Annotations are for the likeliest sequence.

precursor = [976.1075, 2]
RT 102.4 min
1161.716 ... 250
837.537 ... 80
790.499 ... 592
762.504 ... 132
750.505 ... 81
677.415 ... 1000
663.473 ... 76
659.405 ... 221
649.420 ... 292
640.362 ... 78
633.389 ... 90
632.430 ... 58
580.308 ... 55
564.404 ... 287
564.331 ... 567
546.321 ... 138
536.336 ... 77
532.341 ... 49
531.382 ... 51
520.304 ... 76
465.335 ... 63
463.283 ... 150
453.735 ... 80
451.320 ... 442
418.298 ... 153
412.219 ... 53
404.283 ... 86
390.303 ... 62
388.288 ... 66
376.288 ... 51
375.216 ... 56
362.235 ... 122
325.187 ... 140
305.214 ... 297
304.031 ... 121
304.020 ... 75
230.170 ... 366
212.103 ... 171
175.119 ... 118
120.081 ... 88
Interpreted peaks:
b4: 677.415
b5: 790.499
b3: 564.331
y1: 451.320
intact tag: 305.214
a4: 649.420
y2: 564.404
y8: 1161.716
b4-18: 659.405
internal-PN: 212.103
b2: 463.283
internal-IPN: 325.187
b3-18: 546.321
a5: 762.504
b1: 362.235
y4: 750.505
y5: 837.537
a3: 536.336
y3: 663.473
internal-PNLS: 412.219
Interpretation: [TMTpro]-GTTLIPNLSSVLK[TMTpro] (very high, 99%)
Calculated mass: 1950.2011 Da | Precursor error: -0.3 ppm | Intensity explained: 74% | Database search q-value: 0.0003

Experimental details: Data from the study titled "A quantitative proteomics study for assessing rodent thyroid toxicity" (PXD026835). The sample comes from Rattus norvegicus. Experimental condition: strain: Wistar (RjHan:WI), male; material: liver; fraction: 1. Cleavage enzyme: trypsin. Instrument: Q Exactive HF (fragmentation by HCD).